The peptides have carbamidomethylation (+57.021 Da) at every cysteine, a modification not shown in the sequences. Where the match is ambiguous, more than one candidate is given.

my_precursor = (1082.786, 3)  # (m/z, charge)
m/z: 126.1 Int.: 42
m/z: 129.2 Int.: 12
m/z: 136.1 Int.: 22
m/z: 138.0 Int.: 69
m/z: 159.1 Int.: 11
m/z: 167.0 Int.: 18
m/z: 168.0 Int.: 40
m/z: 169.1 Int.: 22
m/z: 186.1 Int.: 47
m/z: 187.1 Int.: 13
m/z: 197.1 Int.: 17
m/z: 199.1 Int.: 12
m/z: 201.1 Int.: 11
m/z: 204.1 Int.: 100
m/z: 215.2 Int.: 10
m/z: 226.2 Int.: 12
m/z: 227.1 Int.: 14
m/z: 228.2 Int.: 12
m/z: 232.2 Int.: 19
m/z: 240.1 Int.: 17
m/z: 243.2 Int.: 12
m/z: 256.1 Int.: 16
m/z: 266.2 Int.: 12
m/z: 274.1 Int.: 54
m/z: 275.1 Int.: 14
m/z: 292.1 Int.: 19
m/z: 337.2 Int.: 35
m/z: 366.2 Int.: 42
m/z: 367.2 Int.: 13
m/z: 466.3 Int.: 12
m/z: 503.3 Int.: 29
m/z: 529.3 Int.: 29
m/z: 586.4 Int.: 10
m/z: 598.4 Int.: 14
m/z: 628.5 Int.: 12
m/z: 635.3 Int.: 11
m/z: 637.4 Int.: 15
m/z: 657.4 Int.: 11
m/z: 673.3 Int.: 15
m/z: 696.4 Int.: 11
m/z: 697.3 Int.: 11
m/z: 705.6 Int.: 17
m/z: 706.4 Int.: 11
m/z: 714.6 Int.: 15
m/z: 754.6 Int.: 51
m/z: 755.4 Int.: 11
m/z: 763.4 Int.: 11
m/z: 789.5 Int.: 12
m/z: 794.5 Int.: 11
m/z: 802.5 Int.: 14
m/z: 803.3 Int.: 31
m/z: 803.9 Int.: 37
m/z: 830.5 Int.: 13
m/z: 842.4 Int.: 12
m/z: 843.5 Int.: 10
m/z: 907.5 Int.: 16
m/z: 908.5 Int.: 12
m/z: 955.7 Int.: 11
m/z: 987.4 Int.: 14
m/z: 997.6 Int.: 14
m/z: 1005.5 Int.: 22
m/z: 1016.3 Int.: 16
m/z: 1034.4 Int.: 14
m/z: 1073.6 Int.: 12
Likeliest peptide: none found
Precursor neutral mass: 3245.336 Da

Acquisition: In terms of species, the sample is from Homo sapiens. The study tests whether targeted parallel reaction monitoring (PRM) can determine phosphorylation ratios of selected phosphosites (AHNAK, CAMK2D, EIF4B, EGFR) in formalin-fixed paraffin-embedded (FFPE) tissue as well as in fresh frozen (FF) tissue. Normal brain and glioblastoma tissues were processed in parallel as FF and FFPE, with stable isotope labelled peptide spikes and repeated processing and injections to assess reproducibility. Sample details: material: fresh frozen brain tissue; clinical group: normal brain. For these measurements the instrument was Orbitrap Fusion Lumos. Low-resolution MS/MS; allow 0.5 m/z on fragment masses.